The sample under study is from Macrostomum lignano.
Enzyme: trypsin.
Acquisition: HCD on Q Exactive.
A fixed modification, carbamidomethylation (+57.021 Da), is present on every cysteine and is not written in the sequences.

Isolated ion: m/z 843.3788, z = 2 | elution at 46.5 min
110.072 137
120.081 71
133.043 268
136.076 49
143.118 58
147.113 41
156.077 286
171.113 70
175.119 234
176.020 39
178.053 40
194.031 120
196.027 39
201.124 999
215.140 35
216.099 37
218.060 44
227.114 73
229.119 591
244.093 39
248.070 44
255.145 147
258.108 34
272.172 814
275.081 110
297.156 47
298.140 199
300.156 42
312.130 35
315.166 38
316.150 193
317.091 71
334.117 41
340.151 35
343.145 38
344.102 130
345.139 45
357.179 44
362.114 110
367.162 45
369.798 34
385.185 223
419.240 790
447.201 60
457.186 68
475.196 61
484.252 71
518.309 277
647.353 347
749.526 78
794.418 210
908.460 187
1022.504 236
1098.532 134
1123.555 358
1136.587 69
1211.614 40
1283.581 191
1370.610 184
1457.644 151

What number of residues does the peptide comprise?
It has 14 residues.

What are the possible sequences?
DLSSCTNNFEVFPR (fairly high)

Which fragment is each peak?
immonium F = 120.08, immonium C(cam) = 133.04, y1 = 175.12, a2 = 201.12, int. TN = 216.10, b2 = 229.12, int. SC = 248.07, y2-NH3 = 255.15, y2 = 272.17, b3-H2O = 298.14, b3 = 316.15, y3 = 419.24, y4 = 518.31, y5 = 647.35, y6 = 794.42, y7 = 908.46, y8 = 1022.50, y9 = 1123.56, y10 = 1283.58, y11 = 1370.61, y12 = 1457.64